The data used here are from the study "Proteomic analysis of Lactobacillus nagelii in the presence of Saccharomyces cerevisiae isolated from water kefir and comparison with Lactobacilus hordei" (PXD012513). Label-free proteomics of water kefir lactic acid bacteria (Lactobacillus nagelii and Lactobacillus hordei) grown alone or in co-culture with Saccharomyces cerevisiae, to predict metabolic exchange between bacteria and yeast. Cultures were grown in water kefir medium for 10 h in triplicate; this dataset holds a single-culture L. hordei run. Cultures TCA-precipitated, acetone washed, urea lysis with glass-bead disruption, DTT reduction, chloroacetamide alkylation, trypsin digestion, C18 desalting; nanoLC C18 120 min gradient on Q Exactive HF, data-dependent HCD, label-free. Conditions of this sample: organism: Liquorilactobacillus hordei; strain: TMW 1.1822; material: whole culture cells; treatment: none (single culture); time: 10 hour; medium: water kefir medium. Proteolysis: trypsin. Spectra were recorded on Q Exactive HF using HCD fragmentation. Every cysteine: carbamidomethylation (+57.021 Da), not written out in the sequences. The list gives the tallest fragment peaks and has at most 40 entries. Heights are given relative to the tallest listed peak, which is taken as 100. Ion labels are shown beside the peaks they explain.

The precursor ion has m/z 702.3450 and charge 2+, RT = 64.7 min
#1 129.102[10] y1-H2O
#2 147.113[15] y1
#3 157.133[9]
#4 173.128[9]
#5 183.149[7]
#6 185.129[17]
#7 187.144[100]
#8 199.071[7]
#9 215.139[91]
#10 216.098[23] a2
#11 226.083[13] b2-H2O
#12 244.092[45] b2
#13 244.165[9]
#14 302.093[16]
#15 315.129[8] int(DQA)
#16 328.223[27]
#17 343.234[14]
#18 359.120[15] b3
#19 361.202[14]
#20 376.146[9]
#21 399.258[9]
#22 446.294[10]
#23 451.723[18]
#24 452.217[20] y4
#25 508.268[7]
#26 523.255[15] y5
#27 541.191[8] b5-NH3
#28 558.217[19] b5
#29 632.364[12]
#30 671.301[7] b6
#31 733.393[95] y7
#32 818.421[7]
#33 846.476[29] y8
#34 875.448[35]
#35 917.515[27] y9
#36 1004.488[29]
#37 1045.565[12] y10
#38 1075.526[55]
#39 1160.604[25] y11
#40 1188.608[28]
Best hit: NEDQALPIASMSK, probability 0.99
Modified residues: none
Formula: C58H98N16O22S
Intensity explained: 42%
Bond coverage: 8 of 12
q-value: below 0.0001
Order taken from the database: N1-E2, P7-I8, S10-S12
Probably co-isolated: TIIAEGDAGESIVK (2+, m/z 701.88): 215.139 = b2 | 328.223 = b3 | 399.258 = b4 | 446.294 = y4 | 632.364 = y6 | 818.421 = y8 | 875.448 = y9 | 1004.488 = y10 | 1075.526 = y11 | 1188.608 = y12